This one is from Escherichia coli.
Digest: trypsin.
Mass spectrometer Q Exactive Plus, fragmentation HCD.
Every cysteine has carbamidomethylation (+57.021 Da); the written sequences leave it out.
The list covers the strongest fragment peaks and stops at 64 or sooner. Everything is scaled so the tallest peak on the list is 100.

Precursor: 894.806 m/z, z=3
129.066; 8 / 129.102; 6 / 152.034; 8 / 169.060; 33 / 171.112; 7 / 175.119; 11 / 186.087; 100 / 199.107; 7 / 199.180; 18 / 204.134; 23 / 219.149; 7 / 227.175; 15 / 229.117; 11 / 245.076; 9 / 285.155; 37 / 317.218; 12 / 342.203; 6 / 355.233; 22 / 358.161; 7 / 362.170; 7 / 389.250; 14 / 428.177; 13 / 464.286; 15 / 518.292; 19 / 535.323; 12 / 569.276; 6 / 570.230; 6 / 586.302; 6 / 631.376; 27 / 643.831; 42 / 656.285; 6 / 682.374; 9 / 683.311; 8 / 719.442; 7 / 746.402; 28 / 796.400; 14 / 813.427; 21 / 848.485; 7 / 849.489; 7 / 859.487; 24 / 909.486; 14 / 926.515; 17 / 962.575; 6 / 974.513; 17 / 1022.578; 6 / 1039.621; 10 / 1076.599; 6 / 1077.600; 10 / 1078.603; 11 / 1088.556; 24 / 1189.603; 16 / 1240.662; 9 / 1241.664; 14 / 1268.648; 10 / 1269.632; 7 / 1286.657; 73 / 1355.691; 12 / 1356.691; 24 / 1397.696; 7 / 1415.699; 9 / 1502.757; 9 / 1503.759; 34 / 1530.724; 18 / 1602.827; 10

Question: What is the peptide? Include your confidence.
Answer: LLQVGGNMLLLDEPTNDLDIETLR
Probability correct: 99%

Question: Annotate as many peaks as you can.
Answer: 1286.657 -> y11, 643.831 -> y11(2+), 746.402 -> y6, 631.376 -> y5, 859.487 -> y7, 1088.556 -> y9, 355.233 -> b3, 813.427 -> b8, 518.292 -> y4, 1530.724 -> y13, 199.180 -> a2, 974.513 -> y8, 926.515 -> b9, 1189.603 -> y10, 227.175 -> b2, 909.486 -> b9-NH3, 389.250 -> y3, 796.400 -> b8-NH3, 428.177 -> int(PTND), 175.119 -> y1, 229.117 -> int(LD), 1268.648 -> y11-H2O, 245.076 -> int(DE), 1415.699 -> y12, 1269.632 -> y11-NH3, 1397.696 -> y12-H2O, 199.107 -> int(PT), 358.161 -> int(LDE), 171.112 -> int(PT-CO), 656.285 -> int(PTNDLD), 586.302 -> y10-H2O(2+), 342.203 -> int(LLD)
Apparently also in the isolation window: GQVFDYDLEALAFIGK (2+), giving 186.087 -> b2, 204.134 -> y2, 285.155 -> b3, 317.218 -> y3, 464.286 -> y4, 535.323 -> y5, 719.442 -> y7, 848.485 -> y8, 1076.599 -> y10